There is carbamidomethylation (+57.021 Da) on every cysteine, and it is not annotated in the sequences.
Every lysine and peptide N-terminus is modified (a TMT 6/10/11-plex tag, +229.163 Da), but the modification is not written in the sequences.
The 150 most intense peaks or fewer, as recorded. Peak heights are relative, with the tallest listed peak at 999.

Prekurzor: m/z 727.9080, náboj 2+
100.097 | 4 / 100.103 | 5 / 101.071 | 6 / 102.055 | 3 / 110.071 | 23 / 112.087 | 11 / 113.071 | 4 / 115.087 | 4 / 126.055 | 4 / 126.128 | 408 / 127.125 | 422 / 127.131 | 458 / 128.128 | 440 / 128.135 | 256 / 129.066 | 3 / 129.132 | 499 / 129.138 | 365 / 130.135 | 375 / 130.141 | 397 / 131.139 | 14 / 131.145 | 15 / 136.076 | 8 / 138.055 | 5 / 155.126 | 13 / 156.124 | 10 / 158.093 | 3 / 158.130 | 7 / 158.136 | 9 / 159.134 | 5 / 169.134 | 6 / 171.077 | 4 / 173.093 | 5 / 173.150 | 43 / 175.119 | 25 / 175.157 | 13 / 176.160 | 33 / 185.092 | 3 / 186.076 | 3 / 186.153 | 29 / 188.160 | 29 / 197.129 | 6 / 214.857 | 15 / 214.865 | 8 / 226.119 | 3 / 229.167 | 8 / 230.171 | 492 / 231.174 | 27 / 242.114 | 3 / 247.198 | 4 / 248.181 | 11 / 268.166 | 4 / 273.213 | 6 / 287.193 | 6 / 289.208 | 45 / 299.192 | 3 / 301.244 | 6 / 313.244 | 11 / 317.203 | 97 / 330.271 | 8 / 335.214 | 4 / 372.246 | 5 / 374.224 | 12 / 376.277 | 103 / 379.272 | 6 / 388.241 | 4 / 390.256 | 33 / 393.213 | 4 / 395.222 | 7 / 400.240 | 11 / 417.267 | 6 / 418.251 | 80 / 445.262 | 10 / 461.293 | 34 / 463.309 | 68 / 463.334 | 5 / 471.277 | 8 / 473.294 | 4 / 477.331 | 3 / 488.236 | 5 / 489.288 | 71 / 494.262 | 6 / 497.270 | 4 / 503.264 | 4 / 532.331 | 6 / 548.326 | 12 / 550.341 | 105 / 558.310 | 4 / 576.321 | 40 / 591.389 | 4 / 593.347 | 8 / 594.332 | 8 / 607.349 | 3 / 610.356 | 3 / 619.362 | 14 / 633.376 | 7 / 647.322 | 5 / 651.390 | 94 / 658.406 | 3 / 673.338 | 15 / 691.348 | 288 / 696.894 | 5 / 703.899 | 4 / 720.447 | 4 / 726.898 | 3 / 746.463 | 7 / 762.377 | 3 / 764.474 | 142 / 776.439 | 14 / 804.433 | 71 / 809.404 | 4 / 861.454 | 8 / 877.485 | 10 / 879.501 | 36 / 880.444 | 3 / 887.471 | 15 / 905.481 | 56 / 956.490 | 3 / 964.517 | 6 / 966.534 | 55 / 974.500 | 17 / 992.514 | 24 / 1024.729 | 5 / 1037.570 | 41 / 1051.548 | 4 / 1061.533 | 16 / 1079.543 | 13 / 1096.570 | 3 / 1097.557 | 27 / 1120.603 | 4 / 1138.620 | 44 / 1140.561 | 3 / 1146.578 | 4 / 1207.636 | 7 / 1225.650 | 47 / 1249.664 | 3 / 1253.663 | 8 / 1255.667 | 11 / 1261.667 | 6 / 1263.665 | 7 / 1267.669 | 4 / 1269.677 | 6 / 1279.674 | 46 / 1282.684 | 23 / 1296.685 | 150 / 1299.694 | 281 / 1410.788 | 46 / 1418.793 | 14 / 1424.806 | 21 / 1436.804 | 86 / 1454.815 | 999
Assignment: STASDLTSSK (secure)
Modified residues: only the fixed ones | Formula: C55[13C]8H109N13[15N]2O23 | Calculated mass: 1453.8030 Da | Mass error: -1.1 ppm | Intensity explained: 83% | Cleavages seen: 9 of 9 | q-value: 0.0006 | Source protein: Pleckstrin homology domain-containing family M member 2 (PLEKHM2, Q8IWE5) | Residues: 250-259 | Species: Homo sapiens | Measured neutral mass: 1453.801 Da | Order not fixed by the main ion series: none
Matched peaks: 376.277: y1 +K | 463.309: y2 +S | 550.341: y3 +S | 651.390: y4 +T | 764.474: y5 +L | 879.501: y6 +D | 966.534: y7 +S | 1037.570: y8 +A | 1138.620: y9 +T | 317.203: b1 +S | 418.251: b2 +T | 489.288: b3 +A | 576.321: b4 +S | 691.348: b5 +D | 804.433: b6 +L | 905.481: b7 +T | 992.514: b8 +S | 1079.543: b9 +S | 532.331: y3-H2O | 633.376: y4-H2O | 746.463: y5-H2O | 374.224: y5-NH3 2+ | 1120.603: y9-H2O | 400.240: b2-H2O | 471.277: b3-H2O | 558.310: b4-H2O | 673.338: b5-H2O | 887.471: b7-H2O | 974.500: b8-H2O | 1061.533: b9-H2O | 289.208: a1 | 390.256: a2 | 461.293: a3 | 548.326: a4 | 776.439: a6 | 877.485: a7 | 964.517: a8 | 1051.548: a9 | 1454.815: prec | 230.171: cleaved tag | 126.128: tag reporter | 127.125: tag reporter | 127.131: tag reporter | 128.128: tag reporter | 128.135: tag reporter | 129.132: tag reporter | 129.138: tag reporter | 130.135: tag reporter | 130.141: tag reporter | 131.139: tag reporter | 131.145: tag reporter | 231.174: cleaved tag isotope

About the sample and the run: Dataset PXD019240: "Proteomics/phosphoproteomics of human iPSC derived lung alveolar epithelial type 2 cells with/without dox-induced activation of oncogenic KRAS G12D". The sample under study is from Homo sapiens. Sample details: strain: iPSC line with NKX2-1 GFP and SFTPC tdTomato reporters; material: iPSC-derived alveolar epithelial type 2 cells; genotype: doxycycline-inducible KRAS G12D in AAVS1; extract: whole proteome; tmt mix: doxycycline vs vehicle. Proteins were subjected to digestion with trypsin. Instrument: Q Exactive HF-X. These are deconvoluted peaks, so an ion of higher charge, the precursor included, can appear at its 1+ m/z.